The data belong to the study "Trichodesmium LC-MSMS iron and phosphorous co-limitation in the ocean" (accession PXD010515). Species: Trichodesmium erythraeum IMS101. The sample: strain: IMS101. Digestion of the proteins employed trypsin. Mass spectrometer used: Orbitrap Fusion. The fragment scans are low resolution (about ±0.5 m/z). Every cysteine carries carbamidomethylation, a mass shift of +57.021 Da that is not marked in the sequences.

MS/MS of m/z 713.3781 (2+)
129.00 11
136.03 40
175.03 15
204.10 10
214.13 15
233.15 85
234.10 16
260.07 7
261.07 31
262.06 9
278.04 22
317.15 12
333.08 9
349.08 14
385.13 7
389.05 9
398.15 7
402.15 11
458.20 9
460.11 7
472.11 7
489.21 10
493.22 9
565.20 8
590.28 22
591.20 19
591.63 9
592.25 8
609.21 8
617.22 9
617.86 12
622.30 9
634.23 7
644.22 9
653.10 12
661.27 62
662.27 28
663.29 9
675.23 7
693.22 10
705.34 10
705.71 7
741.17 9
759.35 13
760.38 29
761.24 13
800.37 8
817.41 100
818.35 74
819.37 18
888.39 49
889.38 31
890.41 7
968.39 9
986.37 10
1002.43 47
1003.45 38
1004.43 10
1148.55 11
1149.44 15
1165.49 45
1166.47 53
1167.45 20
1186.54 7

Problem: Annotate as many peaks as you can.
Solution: y1 (175.03) | y4 (402.15) | y5 (489.21) | y6 (590.28) | y7 (661.27) | y8 (760.38) | y9 (817.41) | y10 (888.39) | y11 (1002.43) | y12 (1165.49) | b2 (261.07) | b5 (609.21) | y4-NH3 (385.13) | y5-NH3 (472.11) | y7-NH3 (644.22) | y9-NH3 (800.37) | a2 (233.15) | imm(Y) (136.03) | y7 iso1 (662.27) | y8 iso1 (761.24) | y10 iso1 (889.38)

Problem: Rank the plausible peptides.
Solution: {"FIYNAGVATSGGIR": "very strong"}

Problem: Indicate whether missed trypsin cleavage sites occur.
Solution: No missed sites.